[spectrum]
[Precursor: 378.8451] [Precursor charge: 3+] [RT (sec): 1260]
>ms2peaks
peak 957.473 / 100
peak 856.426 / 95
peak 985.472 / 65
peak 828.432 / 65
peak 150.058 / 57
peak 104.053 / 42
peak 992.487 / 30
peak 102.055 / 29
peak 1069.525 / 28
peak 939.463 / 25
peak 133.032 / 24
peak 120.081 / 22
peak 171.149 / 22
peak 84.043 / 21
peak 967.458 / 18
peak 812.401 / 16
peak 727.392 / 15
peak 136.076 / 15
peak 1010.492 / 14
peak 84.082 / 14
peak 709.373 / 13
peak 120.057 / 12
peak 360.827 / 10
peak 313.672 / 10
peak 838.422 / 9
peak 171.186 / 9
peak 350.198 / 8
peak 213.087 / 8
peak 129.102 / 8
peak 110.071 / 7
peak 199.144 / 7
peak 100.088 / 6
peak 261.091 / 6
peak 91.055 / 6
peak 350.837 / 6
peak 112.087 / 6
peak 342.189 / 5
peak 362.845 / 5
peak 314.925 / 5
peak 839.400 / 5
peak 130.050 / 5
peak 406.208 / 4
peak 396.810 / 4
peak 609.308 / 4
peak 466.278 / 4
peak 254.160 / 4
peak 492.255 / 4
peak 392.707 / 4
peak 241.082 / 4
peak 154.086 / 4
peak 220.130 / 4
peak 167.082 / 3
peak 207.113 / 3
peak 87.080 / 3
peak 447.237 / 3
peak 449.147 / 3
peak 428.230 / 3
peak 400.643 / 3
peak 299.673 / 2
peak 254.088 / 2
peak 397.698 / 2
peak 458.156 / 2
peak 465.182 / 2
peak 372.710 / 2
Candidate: RPRSETEEM [99%]
Monoisotopic mass: 1133.5135 Da
Bonds covered: 4 of 8
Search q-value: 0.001
Protein: Lysine-specific demethylase 3B (KDM3B, Q7LBC6)
Protein positions: 1063-1071
Measured neutral mass: 1133.513 Da
Stretches of unproven order: R1-P2, R3-E5, T6-E7
Interpreted peaks:
957.473 a8
856.426 b7
985.472 b8
828.432 a7
150.058 y1
104.053 imm(M)
102.055 imm(E)
967.458 b8-H2O
709.373 b6-H2O
313.672 b5^2
838.422 b7-H2O
261.091 y2-H2O
112.087 imm(R-NH3)
839.400 b7-NH3
609.308 b5-NH3
254.160 b2

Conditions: Taxon: Homo sapiens. Recorded for this sample: extract: MHC class I immunoprecipitated peptides. The peptides were measured without protease digestion. Recorded on orbitrap.